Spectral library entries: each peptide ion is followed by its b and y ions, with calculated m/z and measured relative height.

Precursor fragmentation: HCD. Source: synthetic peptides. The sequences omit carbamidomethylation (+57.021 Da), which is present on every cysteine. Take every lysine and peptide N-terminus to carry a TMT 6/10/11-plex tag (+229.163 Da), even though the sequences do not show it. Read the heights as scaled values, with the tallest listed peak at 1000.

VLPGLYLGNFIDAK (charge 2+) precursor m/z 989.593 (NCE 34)
#1 329.24  770 <b(1)>
#2 376.28  170 <y(1)>
#3 442.32  1000 <b(2)>
#4 447.31  680 <y(2)>
#5 539.38  20 <b(3)>
#6 562.34  140 <y(3)>
#7 596.40  60 <b(4)>
#8 675.42  70 <y(4)>
#9 709.48  90 <b(5)>
#10 768.93  70 <y(12) 2+>
#11 822.49  40 <y(5)>
#12 825.48  40 <y(13) 2+>
#13 872.54  70 <b(6)>
#14 936.54  30 <y(6)>
#15 985.63  50 <b(7)>
#16 993.56  120 <y(7)>
#17 1042.65  10 <b(8)>
#18 1106.64  60 <y(8)>
#19 1156.69  20 <b(9)>
#20 1269.70  40 <y(9)>
#21 1303.76  10 <b(10)>
#22 1439.81  10 <y(11)>
#23 1531.87  20 <b(12)>
#24 1536.86  80 <y(12)>
#25 1649.95  10 <y(13)>

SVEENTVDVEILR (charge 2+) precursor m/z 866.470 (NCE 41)
#1 175.12  850 <y(1)>
#2 288.20  160 <y(2)>
#3 317.20  660 <b(1)>
#4 401.29  390 <y(3)>
#5 416.27  300 <b(2)>
#6 530.33  90 <y(4)>
#7 545.31  380 <b(3)>
#8 629.40  1000 <y(5)>
#9 674.36  260 <b(4)>
#10 744.43  90 <y(6)>
#11 788.40  230 <b(5)>
#12 843.49  50 <y(7)>
#13 889.45  180 <b(6)>
#14 944.54  50 <y(8)>
#15 988.51  50 <b(7)>
#16 1058.58  80 <y(9)>
#17 1103.54  300 <b(8)>
#18 1187.63  60 <y(10)>
#19 1202.61  40 <b(9)>
#20 1316.67  40 <y(11)>
#21 1331.65  50 <b(10)>
#22 1415.74  20 <y(12)>
#23 1557.82  10 <b(12)>

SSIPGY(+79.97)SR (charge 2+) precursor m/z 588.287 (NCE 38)
#1 175.12  410 <y(1)>
#2 262.15  80 <y(2)>
#3 317.20  250 <b(1)>
#4 330.13  20 <y(5) 2+>
#5 404.23  670 <b(2)>
#6 505.18  20 <y(3)>
#7 517.32  1000 <b(3)>
#8 614.37  10 <b(4)>
#9 659.25  960 <y(5)>
#10 671.39  210 <b(5)>
#11 772.34  130 <y(6)>
#12 859.37  190 <y(7)>
#13 914.42  80 <b(6)>

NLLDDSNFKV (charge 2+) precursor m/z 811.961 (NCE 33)
#1 344.21  670 <b(1)>
#2 457.30  630 <b(2)>
#3 475.34  230 <y(2)>
#4 570.38  430 <b(3)>
#5 622.41  170 <y(3)>
#6 685.41  880 <b(4)>
#7 736.46  150 <y(4)>
#8 753.42  950 <b(9) 2+>
#9 800.44  1000 <b(5)>
#10 823.49  900 <y(5)>
#11 887.47  110 <b(6)>
#12 938.51  620 <y(6)>
#13 1001.51  160 <b(7)>
#14 1053.54  430 <y(7)>
#15 1148.58  130 <b(8)>
#16 1166.63  380 <y(8)>
#17 1279.71  210 <y(9)>

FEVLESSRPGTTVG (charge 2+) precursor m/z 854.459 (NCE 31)
#1 175.11  50 <y(2)>
#2 377.24  640 <b(1)>
#3 506.28  1000 <b(2)>
#4 531.28  590 <y(6)>
#5 589.32  680 <b(8) 2+>
#6 605.35  620 <b(3)>
#7 666.36  40 <b(10) 2+>
#8 687.38  80 <y(7)>
#9 716.89  70 <b(11) 2+>
#10 718.43  370 <b(4)>
#11 767.41  280 <b(12) 2+>
#12 774.41  120 <y(8)>
#13 816.94  270 <b(13) 2+>
#14 847.48  590 <b(5)>
#15 861.44  620 <y(9)>
#16 934.51  150 <b(6)>
#17 990.49  310 <y(10)>
#18 1021.54  90 <b(7)>
#19 1103.57  370 <y(11)>
#20 1177.64  140 <b(8)>
#21 1202.64  420 <y(12)>
#22 1331.68  330 <y(13)>

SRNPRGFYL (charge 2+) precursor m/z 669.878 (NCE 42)
#1 132.10  238 <y(1)>
#2 295.17  810 <y(2)>
#3 317.20  524 <b(1)>
#4 420.75  476 <b(5) 2+>
#5 449.26  238 <b(6) 2+>
#6 473.30  476 <b(2)>
#7 522.80  428 <b(7) 2+>
#8 587.35  571 <b(3)>
#9 604.33  428 <b(8) 2+>
#10 655.36  190 <y(5)>
#11 684.40  476 <b(4)>
#12 752.41  1000 <y(6)>
#13 866.45  428 <y(7)>

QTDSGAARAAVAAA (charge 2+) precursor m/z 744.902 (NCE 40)
#1 161.09  76 <y(2)>
#2 358.23  434 <b(1)>
#3 459.28  94 <b(2)>
#4 508.77  151 <b(8) 2+>
#5 544.29  38 <b(9) 2+>
#6 574.30  623 <b(3)>
#7 579.81  170 <b(10) 2+>
#8 629.34  264 <b(11) 2+>
#9 661.34  76 <b(4)>
#10 664.86  113 <b(12) 2+>
#11 700.38  132 <b(13) 2+>
#12 718.36  283 <b(5)>
#13 789.39  472 <b(6)>
#14 828.47  132 <y(10)>
#15 860.43  208 <b(7)>
#16 915.50  1000 <y(11)>
#17 1030.53  113 <y(12)>
#18 1131.58  245 <y(13)>

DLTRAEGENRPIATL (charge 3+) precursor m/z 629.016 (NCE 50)
#1 132.10  180 <y(1)>
#2 233.15  160 <y(2)>
#3 345.20  1000 <b(1)>
#4 358.22  180 <b(4) 2+>
#5 393.74  40 <b(5) 2+>
#6 458.28  400 <b(2)>
#7 486.77  110 <b(7) 2+>
#8 551.29  180 <b(8) 2+>
#9 559.33  150 <b(3)>
#10 585.81  30 <y(11) 2+>
#11 608.31  180 <b(9) 2+>
#12 663.86  230 <y(12) 2+>
#13 670.42  60 <y(6)>
#14 714.38  30 <y(13) 2+>
#15 784.47  40 <y(7)>
#16 970.53  40 <y(9)>
#17 1099.57  20 <y(10)>
#18 1101.57  10 <b(8)>
#19 1170.61  50 <y(11)>
#20 1215.62  20 <b(9)>

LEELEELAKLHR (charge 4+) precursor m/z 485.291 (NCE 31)
#1 175.12  130 <y(1)>
#2 285.19  30 <y(5) 3+>
#3 312.18  40 <y(2)>
#4 322.89  50 <y(6) 3+>
#5 343.25  90 <b(1)>
#6 365.90  20 <y(7) 3+>
#7 391.76  90 <y(4) 2+>
#8 408.91  20 <y(8) 3+>
#9 425.26  60 <y(3)>
#10 427.28  500 <y(5) 2+>
#11 446.61  20 <y(9) 3+>
#12 472.30  270 <b(2)>
#13 483.82  580 <y(6) 2+>
#14 548.35  900 <y(7) 2+>
#15 601.34  1000 <b(3)>
#16 612.87  810 <y(8) 2+>
#17 669.41  100 <y(9) 2+>
#18 714.42  410 <b(4)>
#19 757.45  10 <b(9) 2+>
#20 843.47  180 <b(5)>
#21 972.51  130 <b(6)>

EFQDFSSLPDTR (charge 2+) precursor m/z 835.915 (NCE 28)
#1 175.12  56 <y(1)>
#2 276.17  1000 <y(2)>
#3 359.21  111 <b(1)>
#4 488.25  56 <y(4)>
#5 749.37  222 <b(4)>
#6 922.46  167 <y(8)>
#7 1070.50  56 <b(7)>
#8 1183.58  111 <b(8)>
#9 1312.62  56 <y(11)>
#10 1395.66  389 <b(10)>

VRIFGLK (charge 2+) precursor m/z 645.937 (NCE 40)
#1 329.24  600 <b(1)>
#2 376.28  1000 <y(1)>
#3 458.30  20 <b(6) 2+>
#4 481.82  180 <y(6) 2+>
#5 485.34  610 <b(2)>
#6 489.36  240 <y(2)>
#7 546.38  590 <y(3)>
#8 598.42  100 <b(3)>
#9 693.45  700 <y(4)>
#10 745.49  80 <b(4)>
#11 802.51  180 <b(5)>
#12 806.53  630 <y(5)>
#13 915.60  320 <b(6)>
#14 962.63  170 <y(6)>

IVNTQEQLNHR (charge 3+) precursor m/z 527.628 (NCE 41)
#1 156.59  20 <y(2) 2+>
#2 175.12  580 <y(1)>
#3 213.61  20 <y(3) 2+>
#4 270.16  20 <y(4) 2+>
#5 312.18  210 <y(2)>
#6 343.25  960 <b(1)>
#7 426.22  350 <y(3)>
#8 442.32  980 <b(2)>
#9 539.30  390 <y(4)>
#10 556.37  1000 <b(3)>
#11 657.41  240 <b(4)>
#12 667.36  370 <y(5)>
#13 785.47  110 <b(5)>
#14 796.41  410 <y(6)>
#15 914.51  70 <b(6)>
#16 924.46  70 <y(7)>
#17 1025.51  20 <y(8)>
#18 1042.57  20 <b(7)>

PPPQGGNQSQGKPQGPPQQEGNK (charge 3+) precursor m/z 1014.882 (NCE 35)
#1 327.22  120 <b(1)>
#2 376.28  230 <y(1)>
#3 490.32  80 <y(2)>
#4 547.34  380 <y(3)>
#5 563.81  330 <y(8) 2+>
#6 592.32  130 <y(9) 2+>
#7 649.39  80 <b(4)>
#8 676.38  130 <y(4)>
#9 704.87  200 <y(11) 2+>
#10 706.41  80 <b(5)>
#11 804.44  270 <y(5)>
#12 817.95  1000 <b(12) 2+>
#13 883.50  80 <y(12) 2+>
#14 912.01  100 <y(13) 2+>
#15 930.51  240 <b(14) 2+>
#16 959.02  270 <b(15) 2+>
#17 1029.55  300 <y(7)>
#18 1126.61  490 <y(8)>
#19 1183.63  440 <y(9)>
#20 1197.63  120 <y(19) 2+>
#21 1277.64  110 <b(11)>
#22 1334.19  90 <b(22) 2+>
#23 1358.71  390 <y(22) 2+>
#24 1408.74  660 <y(11)>
#25 1634.90  110 <b(12)>